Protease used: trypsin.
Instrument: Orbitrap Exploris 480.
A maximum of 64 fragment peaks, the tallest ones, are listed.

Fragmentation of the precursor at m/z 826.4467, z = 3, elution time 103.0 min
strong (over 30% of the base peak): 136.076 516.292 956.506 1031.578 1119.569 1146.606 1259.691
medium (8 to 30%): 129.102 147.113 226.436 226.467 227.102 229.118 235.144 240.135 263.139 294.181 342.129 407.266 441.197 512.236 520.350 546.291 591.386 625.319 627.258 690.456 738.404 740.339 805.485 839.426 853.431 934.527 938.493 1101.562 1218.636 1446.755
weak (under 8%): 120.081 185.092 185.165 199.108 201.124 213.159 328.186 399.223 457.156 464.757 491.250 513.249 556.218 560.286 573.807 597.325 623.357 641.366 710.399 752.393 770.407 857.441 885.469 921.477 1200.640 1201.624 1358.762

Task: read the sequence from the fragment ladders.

For precursor m/z 826.4467 and charge 3+: neutral mass 2476.318 Da.

y ions in order from the C-terminus, measured from water plus a proton (19.018):
y1 147.113: +128.095 = K
y2 294.181: +147.068 = F
y3 407.266: +113.085 = L/I
y4 520.350: +113.084 = L/I
y5 591.386: +71.036 = A
y6 690.456: +99.070 = V
y7 805.485: +115.029 = D
y8 934.527: +129.042 = E
y9 1031.578: +97.051 = P
y10 1146.606: +115.028 = D
y11 1259.691: +113.085 = L/I
y12 1358.762: +99.071 = V
Remaining mass between the last y ion and MH+: 1118.56 = an unread stretch

Beginning at a proton (1.007), read the b ions from the N-terminus:
b(n) 641.366: +640.359 = an unread stretch
b(n) 770.407: +129.041 = E
b(n) 857.441: +87.034 = S
b(n) 956.506: +99.065 = V
b(n) 1119.569: +163.063 = Y
b(n) 1218.636: +99.067 = V
b(n) 1446.755: +228.119 = possibly D + L/I, or E + V

Putting the steps together: [gap 640.359]ESVYVLDPEDVALLFK. This is not a full sequence. L is written for L/I.

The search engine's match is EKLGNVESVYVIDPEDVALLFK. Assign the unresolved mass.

The gap of 640.359 is EKLGNV, calculated 640.354.
Whole peptide: calculated 2476.310 Da, measured 2476.318.

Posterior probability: 99%
Explained peaks:
147.113,y1
294.181,y2
407.266,y3
520.350,y4
591.386,y5
690.456,y6
805.485,y7
934.527,y8
1031.578,y9
516.292,y9++
1146.606,y10
573.807,y10++
1259.691,y11
1358.762,y12
641.366,b6
770.407,b7
857.441,b8
956.506,b9
1119.569,b10
560.286,b10++
1218.636,b11
1446.755,b13
129.102,y1-H2O
240.135,b2-H2O
263.139,b5-NH3++
623.357,b6-H2O
752.393,b7-H2O
839.426,b8-H2O
938.493,b9-H2O
1101.562,b10-H2O
185.165,int VI-CO
199.108,int PE-CO
201.124,int VE-CO
213.159,int VI
227.102,int PE
229.118,int VE
328.186,int VID
342.129,int DPE
399.223,int DVAL
441.197,int PEDV
457.156,int DPED
491.250,int YVID
512.236,int PEDVA
625.319,int PEDVAL
120.081,imm(F)
136.076,imm(Y)